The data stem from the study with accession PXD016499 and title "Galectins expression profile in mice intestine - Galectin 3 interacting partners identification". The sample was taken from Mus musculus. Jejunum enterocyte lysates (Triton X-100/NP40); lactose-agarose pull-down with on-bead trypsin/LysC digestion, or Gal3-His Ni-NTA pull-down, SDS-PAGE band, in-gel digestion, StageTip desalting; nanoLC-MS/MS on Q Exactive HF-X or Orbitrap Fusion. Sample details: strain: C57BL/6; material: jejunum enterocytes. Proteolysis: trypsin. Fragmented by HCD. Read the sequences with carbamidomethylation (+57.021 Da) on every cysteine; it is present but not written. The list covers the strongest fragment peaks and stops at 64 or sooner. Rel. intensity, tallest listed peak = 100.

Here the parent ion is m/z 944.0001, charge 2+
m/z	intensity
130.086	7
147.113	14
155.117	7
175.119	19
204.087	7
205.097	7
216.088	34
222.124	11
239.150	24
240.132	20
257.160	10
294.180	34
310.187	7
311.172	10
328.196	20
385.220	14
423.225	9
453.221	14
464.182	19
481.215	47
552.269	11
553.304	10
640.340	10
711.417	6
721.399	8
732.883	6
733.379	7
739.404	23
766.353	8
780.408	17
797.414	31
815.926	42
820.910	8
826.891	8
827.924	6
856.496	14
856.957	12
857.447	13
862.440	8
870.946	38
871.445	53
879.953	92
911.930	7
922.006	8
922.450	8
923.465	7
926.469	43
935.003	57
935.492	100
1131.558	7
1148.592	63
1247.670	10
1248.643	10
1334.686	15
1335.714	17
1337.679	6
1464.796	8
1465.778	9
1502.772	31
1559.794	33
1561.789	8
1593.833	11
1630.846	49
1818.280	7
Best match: KQAGPASVPLRTEEEFK, probability 99%
Modified residues: none
Chemical formula: C83H135N23O27
Precursor error: -2.2 ppm
Share of listed intensity explained: 73%
Bonds covered: 11 of 16
Protein match: Protein disulfide-isomerase A3 (Pdia3, P27773)
Protein's organism: Mus musculus
Residues whose order the peaks leave open: P5-A6, P9-E13
Interpreted peaks: y1-NH3 130.086 | y1 147.113 | b2-H2O 239.150 | b2-NH3 240.132 | b2 257.160 | y2 294.180 | b3-H2O 310.187 | b3-NH3 311.172 | b3 328.196 | b4 385.220 | y3 423.225 | y4 552.269 | b6 553.304 | b7 640.340 | a8 711.417 | b8-H2O 721.399 | b14++ 732.883 | b14++ iso1 733.379 | b8 739.404 | y14++ 780.408 | b15++ 797.414 | y15++ 815.926 | b16-NH3++ 862.440 | b16++ 870.946 | y16-NH3++ 871.445 | y16++ 879.953 | p-H2O++ 935.003 | p-NH3++ 935.492 | y9-NH3 1131.558 | y9 1148.592 | y10 1247.670 | y11 1334.686 | b13 1335.714 | b14 1464.796 | y13 1502.772 | y14 1559.794 | b15 1593.833 | y15 1630.846